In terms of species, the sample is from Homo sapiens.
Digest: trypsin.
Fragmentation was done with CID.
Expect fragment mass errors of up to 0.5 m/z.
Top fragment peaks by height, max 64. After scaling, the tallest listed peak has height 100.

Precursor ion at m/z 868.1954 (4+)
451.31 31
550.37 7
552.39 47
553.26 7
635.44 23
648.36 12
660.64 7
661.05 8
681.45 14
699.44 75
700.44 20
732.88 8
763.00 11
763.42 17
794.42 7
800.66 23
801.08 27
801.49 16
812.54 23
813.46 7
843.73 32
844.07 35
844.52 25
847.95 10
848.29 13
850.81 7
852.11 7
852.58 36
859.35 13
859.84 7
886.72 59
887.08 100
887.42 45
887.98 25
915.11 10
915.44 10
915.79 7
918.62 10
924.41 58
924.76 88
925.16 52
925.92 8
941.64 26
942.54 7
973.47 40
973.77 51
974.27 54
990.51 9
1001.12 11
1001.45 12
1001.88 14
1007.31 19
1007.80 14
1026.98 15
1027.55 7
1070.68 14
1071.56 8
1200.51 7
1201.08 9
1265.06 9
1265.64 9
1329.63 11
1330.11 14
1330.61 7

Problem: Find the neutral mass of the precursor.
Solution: It comes to 3468.752 Da, via (m/z − 1.00728) × 4.

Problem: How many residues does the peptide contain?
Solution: Residue count: 20.

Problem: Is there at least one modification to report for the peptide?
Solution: Yes, the peptide has a TMTpro tag on the N-terminus, a TMTpro tag on K6, carbamidomethylation on C12, oxidation on M18 and a TMTpro tag on K20.

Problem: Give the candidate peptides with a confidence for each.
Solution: {"[TMTpro]-DIDFLK[TMTpro]EEEHDC[Carbamidomethyl]FLEEIM[Oxidation]TK[TMTpro]": "near certain"}

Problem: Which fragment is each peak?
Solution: 451.31 [y1], 552.39 [y2], 553.26 [y2 M+1], 648.36 [b3], 681.45 [y3-H2O], 699.44 [y3], 700.44 [y3 M+1], 801.08 [b14³⁺], 812.54 [y4], 813.46 [y4 M+1], 844.07 [b15³⁺], 887.08 [b16³⁺], 941.64 [y5], 942.54 [y5 M+1], 973.77 [b18³⁺], 990.51 [b11²⁺], 1001.12 [y13²⁺], 1007.31 [b19³⁺], 1070.68 [y6 or b12²⁺], 1201.08 [b14²⁺], 1265.06 [b15²⁺], 1329.63 [b16²⁺]

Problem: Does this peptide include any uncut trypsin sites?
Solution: missed=1; after K6.

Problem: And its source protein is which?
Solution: Inosine-5'-monophosphate dehydrogenase 2 (IMPDH2, P12268), residues 162 to 181.

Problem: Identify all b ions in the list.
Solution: b3, b11, b14, b15, b16, b18 and b19.